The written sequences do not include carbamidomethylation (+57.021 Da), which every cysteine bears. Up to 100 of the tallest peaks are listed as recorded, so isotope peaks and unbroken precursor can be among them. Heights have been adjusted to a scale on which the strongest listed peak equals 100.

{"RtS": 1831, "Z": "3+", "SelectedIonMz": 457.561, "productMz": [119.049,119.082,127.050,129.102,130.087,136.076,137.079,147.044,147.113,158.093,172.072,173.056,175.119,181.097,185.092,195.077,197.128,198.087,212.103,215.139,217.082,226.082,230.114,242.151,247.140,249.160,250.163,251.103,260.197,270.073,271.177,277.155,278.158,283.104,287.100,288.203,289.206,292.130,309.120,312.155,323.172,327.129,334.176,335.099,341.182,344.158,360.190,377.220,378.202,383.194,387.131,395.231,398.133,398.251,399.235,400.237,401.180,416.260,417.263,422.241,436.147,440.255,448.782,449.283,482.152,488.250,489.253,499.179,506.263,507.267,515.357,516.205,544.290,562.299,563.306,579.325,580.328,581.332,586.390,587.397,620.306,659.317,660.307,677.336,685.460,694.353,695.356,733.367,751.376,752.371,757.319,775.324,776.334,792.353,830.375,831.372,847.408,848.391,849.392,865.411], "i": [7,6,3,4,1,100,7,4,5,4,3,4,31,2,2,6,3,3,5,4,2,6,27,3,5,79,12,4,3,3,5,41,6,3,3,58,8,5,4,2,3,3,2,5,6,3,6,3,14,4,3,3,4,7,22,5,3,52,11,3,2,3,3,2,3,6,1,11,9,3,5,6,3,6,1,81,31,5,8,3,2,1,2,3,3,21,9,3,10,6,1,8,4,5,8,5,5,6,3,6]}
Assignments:
175.12	y1
288.20	y2
416.26	y3
579.33	y4
694.35	y5
751.38	y6
865.41	y7
277.16	b2
378.20	b3
506.26	b4
620.31	b5
792.35	b7
158.09	y1-NH3
271.18	y2-NH3
398.25	y3-H2O
399.24	y3-NH3
562.30	y4-NH3
733.37	y6-H2O
847.41	y7-H2O
848.39	y7-NH3
360.19	b3-H2O
488.25	b4-H2O
659.32	b6-H2O
660.31	b6-NH3
775.32	b7-NH3
249.16	a2
172.07	int(NG)
173.06	int(GD)
197.13	int(IT-H2O)
212.10	int(TQ-H2O)
215.14	int(IT)
230.11	int(TQ)
242.15	int(QL)
287.10	int(NGD)
292.13	int(YQ)
344.16	int(TQN)
401.18	int(TQNG)
136.08	imm. Y
137.08	imm. Y iso1
250.16	a2 iso1
278.16	b2 iso1
289.21	y2 iso1
400.24	y3-NH3 iso1
417.26	y3 iso1
489.25	b4-H2O iso1
507.27	b4 iso1
563.31	y4-NH3 iso1
580.33	y4 iso1
581.33	y4 iso2
695.36	y5 iso1
776.33	b7-NH3 iso1
849.39	y7-NH3 iso1
ID: YITQNGDYQLR
ID confidence: high, 99%
Runners-up: none close
Elemental formula: C60H91N17O20
Theoretical neutral mass: 1369.6626 Da
Source protein: AP-1 complex subunit mu-1 (AP1M1, Q9BXS5)
Position in protein: 411-421
Organism: Homo sapiens
Precursor neutral mass: 1369.661 Da

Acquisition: Origin (species): Homo sapiens. Proteins were digested with trypsin. The spectra were recorded with HCD fragmentation.